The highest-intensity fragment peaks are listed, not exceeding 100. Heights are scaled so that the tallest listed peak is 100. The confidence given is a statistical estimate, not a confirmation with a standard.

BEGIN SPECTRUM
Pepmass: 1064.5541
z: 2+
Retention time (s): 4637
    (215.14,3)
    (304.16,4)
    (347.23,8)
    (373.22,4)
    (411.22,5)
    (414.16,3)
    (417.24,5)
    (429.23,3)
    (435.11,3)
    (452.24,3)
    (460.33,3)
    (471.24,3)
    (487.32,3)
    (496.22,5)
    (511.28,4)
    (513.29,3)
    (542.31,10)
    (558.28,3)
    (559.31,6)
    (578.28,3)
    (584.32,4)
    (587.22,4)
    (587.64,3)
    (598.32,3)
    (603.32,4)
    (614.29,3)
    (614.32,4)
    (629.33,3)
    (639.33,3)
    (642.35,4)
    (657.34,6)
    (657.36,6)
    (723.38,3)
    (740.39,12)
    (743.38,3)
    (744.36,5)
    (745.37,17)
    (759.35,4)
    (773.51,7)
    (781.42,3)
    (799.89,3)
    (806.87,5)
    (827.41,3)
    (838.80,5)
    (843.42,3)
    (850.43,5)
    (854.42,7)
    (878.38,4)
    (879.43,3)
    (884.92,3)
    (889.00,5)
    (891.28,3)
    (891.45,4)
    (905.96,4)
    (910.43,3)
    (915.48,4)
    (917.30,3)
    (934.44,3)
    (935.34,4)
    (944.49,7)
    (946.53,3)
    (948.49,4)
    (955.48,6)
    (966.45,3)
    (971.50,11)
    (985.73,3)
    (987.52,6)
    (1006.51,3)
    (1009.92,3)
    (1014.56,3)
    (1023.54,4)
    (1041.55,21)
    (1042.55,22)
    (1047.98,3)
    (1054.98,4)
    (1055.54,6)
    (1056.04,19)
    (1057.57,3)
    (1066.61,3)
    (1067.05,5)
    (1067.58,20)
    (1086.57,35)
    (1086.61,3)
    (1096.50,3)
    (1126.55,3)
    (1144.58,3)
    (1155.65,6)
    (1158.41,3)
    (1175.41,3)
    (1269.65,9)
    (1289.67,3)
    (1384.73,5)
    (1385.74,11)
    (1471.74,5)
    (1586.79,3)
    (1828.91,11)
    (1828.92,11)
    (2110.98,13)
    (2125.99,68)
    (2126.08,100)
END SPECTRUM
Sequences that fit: {"SVIELDSPTVTAEQVAAIER": "99%"}
Modified residues: none
Theoretical neutral mass: 2127.1059 Da
Precursor error: -5.8 ppm
Explained intensity: 25%
Bond coverage: 11 of 19
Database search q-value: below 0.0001
Measured neutral mass: 2127.094 Da
Order not fixed by the main ion series: S1-V2, P8-V10, T11-A12, E13-V15, E19-R20
What each peak is: 304.16 is y2, 417.24 is y3, 559.31 is y5, 915.48 is y8, 1384.73 is y13, 1471.74 is y14, 1586.79 is y15, 850.43 is y16(2+), 1828.92 is y17, 971.50 is y18(2+), 429.23 is b4, 542.31 is b5, 657.34 is b6, 744.36 is b7, 1041.55 is b10, 471.24 is y4-NH3, 1269.65 is y12-H2O, 905.96 is y17-H2O(2+), 411.22 is b4-H2O, 639.33 is b6-H2O, 1023.54 is b10-H2O, 1055.54 is parent-H2O(2+), 1056.04 is parent-NH3(2+), 1042.55 is b10+i

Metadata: Source organism: Bos taurus. The peptides come from proteins digested with trypsin. Analysis was carried out on timsTOF Pro.